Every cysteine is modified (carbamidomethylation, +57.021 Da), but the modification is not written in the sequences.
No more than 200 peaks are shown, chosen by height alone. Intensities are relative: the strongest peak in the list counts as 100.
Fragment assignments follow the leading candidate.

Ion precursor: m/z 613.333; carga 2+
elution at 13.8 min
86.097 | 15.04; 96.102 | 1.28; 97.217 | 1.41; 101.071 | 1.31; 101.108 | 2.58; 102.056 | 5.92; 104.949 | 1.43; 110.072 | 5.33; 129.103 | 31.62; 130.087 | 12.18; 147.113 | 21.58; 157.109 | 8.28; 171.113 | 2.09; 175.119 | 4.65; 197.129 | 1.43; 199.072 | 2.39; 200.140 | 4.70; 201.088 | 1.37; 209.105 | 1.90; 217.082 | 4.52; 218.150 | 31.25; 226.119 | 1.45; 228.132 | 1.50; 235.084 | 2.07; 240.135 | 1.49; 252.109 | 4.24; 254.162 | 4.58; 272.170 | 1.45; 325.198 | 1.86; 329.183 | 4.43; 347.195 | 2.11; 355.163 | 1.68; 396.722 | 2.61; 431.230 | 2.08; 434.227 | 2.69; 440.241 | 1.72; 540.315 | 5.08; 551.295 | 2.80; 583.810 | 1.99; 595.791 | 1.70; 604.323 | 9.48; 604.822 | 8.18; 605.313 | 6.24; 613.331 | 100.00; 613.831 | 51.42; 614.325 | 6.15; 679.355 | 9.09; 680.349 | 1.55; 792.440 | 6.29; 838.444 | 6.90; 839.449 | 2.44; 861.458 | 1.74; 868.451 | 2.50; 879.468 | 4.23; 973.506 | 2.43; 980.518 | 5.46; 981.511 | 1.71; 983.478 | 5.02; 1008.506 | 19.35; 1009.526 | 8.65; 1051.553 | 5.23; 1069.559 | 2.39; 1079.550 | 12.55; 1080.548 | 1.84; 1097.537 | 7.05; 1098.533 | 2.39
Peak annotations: 86.10 immonium L/I; 101.07 immonium Q; 101.11 immonium K; 102.06 immonium E; 129.10 y1-H2O; 130.09 y1-NH3; 147.11 y1; 199.07 int. SE-H2O; 200.14 y2-H2O; 201.09 int. EA; 217.08 int. SE; 218.15 y2; 254.16 b2; 325.20 b3; 329.18 y3-H2O; 347.20 y3; 355.16 int. PEQ; 396.72 b7++; 431.23 b8-H2O++; 434.23 y4; 440.24 b8++; 551.30 b5; 604.32 precursor-H2O++; 604.82 precursor-H2O++ iso1; 613.33 precursor++; 613.83 precursor++ iso1; 679.36 b6; 792.44 b7; 861.46 b8-H2O; 879.47 b8; 980.52 a9; 1008.51 b9; 1051.55 y10-H2O; 1069.56 y10; 1079.55 b10; 1080.55 b10 iso1
Proposed sequence: RPAPEQLSEAK (0.99)
Elemental formula: C52H88N16O18
Theoretical neutral mass: 1224.6463 Da
Intensity explained: 80%
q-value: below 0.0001
From protein: Conserved domain protein (MXAN_1732, Q1DBJ1)
Residues: 308-318
Observed mass: 1224.651 Da
Stretches of unproven order: P4-E5

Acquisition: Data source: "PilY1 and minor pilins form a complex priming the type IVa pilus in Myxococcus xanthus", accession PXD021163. Organism of origin: Myxococcus xanthus DK 1622. Recorded for this sample: strain: DK1622 derivative. Proteolysis was carried out with trypsin. Which instrument? Q Exactive.